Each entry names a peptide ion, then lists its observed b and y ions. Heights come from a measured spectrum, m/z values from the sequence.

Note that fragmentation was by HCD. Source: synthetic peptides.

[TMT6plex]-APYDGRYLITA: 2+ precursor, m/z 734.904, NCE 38
191.103	140	y2
301.207	969	b1
304.187	20	y3
398.260	50	b2
445.240	190	b6^2+
526.772	80	b7^2+
561.323	170	b3
580.334	20	y5
583.314	170	b8^2+
639.856	90	b9^2+
676.350	490	b4
690.380	50	b10^2+
733.372	40	b5
793.457	999	y7
908.484	290	y8
1071.547	50	y9
1168.600	410	y10

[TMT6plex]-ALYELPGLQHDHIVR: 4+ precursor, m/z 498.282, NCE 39
175.119	200	y1
262.669	30	y4^2+
274.187	110	y2
301.207	240	b1
320.182	10	y5^2+
387.271	100	y3
388.712	130	y6^2+
391.216	180	y10^3+
414.291	559	b2
452.741	30	y7^2+
509.283	80	y8^2+
524.330	440	y4
537.794	280	y9^2+
577.355	569	b3
586.320	490	y10^2+
639.357	210	y5
706.397	999	b4
776.416	280	y6
819.481	60	b5
904.475	100	y7
1017.559	20	y8
1074.580	40	y9

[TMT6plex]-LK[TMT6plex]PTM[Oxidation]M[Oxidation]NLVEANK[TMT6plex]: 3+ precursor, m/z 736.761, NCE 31
343.254	91	b1
350.760	182	b2^2+
376.276	182	y1
490.319	227	y2
523.328	91	b5^2+
561.356	500	y3
596.845	91	b6^2+
653.867	227	b7^2+
690.398	999	y4
700.512	136	b2
710.409	590	b8^2+
759.943	318	b9^2+
789.467	681	y5
824.464	182	b10^2+
859.983	91	b11^2+
902.551	136	y6
1016.594	91	y7

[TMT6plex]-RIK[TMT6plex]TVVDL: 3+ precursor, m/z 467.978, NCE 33
132.102	666	y1
247.129	833	y2
386.271	666	b1
528.868	833	b5^2+
578.403	666	b6^2+
635.916	999	b7^2+

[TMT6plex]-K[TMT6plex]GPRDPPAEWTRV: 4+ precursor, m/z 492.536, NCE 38
274.187	10	y2
294.218	20	b1^2+
299.873	90	b4^3+
322.728	50	b2^2+
338.215	999	b5^3+
370.566	70	b6^3+
375.235	60	y3
402.917	70	b7^3+
426.596	50	b8^3+
429.727	10	y7^2+
449.305	20	b4^2+
469.610	60	b9^3+
478.253	40	y8^2+
506.819	120	b5^2+
555.345	20	b6^2+
561.314	110	y4
565.319	10	b11^3+
639.390	30	b8^2+
690.357	50	y5
703.911	50	b9^2+
761.394	60	y6
858.447	50	y7
955.500	160	y8

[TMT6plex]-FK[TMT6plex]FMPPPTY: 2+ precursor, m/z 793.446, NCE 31
283.129	20	y2
377.239	10	b1
380.182	80	y3
477.234	420	y4
506.806	999	b4^2+
555.333	509	b5^2+
574.287	549	y5
603.859	40	b6^2+
702.909	120	b8^2+
705.328	10	y6
734.497	90	b2
881.565	280	b3
1012.605	749	b4
1109.658	50	b5

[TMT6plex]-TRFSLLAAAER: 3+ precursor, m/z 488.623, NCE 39
175.119	999	y1
244.163	300	b2^2+
304.162	50	y2
315.682	10	y6^2+
317.697	50	b3^2+
331.218	30	b1
361.213	150	b4^2+
375.199	170	y3
417.755	140	b5^2+
446.236	360	y4
474.297	390	b6^2+
487.319	10	b2
509.816	629	b7^2+
517.273	749	y5
545.335	669	b8^2+
580.853	280	b9^2+
630.357	340	y6
645.374	170	b10^2+
721.419	20	b4
743.441	80	y7
830.473	60	y8
834.503	30	b5
947.588	20	b6
977.541	50	y9
1018.625	30	b7
1089.662	30	b8

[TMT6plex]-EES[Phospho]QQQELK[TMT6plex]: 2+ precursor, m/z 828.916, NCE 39
359.213	799	b1
376.276	999	y1
488.255	549	b2
489.360	649	y2
618.402	370	y3
746.461	270	y4
874.520	150	y5
1002.578	140	y6

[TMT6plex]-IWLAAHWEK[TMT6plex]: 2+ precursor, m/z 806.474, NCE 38
343.254	629	b1
376.276	999	y1
414.732	40	y4^2+
485.769	30	y6^2+
505.318	320	y2
529.334	410	b2
635.351	50	y8^2+
642.418	370	b3
691.398	440	y3
713.455	390	b4
784.492	340	b5
828.457	330	y4
899.494	210	y5
921.551	160	b6
970.531	220	y6
1083.615	130	y7
1107.630	50	b7
1236.673	60	b8
1269.694	180	y8

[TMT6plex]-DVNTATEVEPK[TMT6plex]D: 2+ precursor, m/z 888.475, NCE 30
345.197	190	b1
444.266	150	b2
558.308	100	b3
588.355	999	y3
659.356	200	b4
717.398	210	y4
730.393	200	b5
816.466	170	y5
821.956	500	b11^2+
831.441	230	b6
945.509	110	y6
960.484	180	b7
1046.557	140	y7
1059.552	190	b8
1117.594	120	y8
1188.595	420	b9
1332.684	130	y10